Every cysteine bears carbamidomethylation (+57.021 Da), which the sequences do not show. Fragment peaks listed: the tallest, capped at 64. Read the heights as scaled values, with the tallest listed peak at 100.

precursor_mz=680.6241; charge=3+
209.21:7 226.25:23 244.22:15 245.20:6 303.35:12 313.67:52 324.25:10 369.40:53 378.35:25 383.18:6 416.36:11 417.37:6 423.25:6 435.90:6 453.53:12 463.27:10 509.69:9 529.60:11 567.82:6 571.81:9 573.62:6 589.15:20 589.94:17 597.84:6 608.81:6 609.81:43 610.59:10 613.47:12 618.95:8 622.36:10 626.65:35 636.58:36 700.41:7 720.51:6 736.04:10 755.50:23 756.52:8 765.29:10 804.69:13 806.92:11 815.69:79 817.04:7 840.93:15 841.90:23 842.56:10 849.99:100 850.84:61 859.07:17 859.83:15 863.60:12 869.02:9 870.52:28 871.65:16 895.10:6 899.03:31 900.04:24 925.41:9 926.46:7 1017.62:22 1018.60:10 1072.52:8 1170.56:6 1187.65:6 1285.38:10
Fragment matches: 226.25 is b2-H2O; 244.22 is b2; 303.35 is y2; 313.67 is y5 2+; 378.35 is y6 2+; 416.36 is y3; 435.90 is y7 2+; 463.27 is b7-H3PO4 2+; 509.69 is y8 2+; 609.81 is y14-H3PO4 3+; 626.65 is y5; 700.41 is b5; 755.50 is y6; 765.29 is b6-H3PO4; 815.69 is y12 2+; 849.99 is y13-H3PO4 2+; 870.52 is y7; 871.65 is y7 isotope; 899.03 is y13 2+; 925.41 is b7-H3PO4; 1017.62 is y8; 1018.60 is y8 isotope; 1072.52 is b8-H3PO4; 1170.56 is b8; 1285.38 is b9
ID: DKS[Phospho]CEYCFDEPLLKR (99%)
PTMs: phosphorylation on S3
Molecular formula: C84H131N22O31PS2
Calculated monoisotopic mass: 2038.8530 Da
Error: -1.2 ppm
Intensity explained: 54%
Backbone bonds with an ion: 9 of 14
Organism: Homo sapiens
Neutral mass: 2038.850 Da

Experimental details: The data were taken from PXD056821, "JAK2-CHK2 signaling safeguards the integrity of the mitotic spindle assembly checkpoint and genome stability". The sample was taken from Homo sapiens. Experimental condition: strain: HEK293T; material: anti-myc immunoprecipitate from cell lysate; treatment: nocodazole; medium: DMEM with 10% fetal bovine serum; extract: anti-myc immunoprecipitation. MS/MS acquired on LTQ Orbitrap Elite. Fragments were measured at unit resolution, so match them within 0.5 m/z.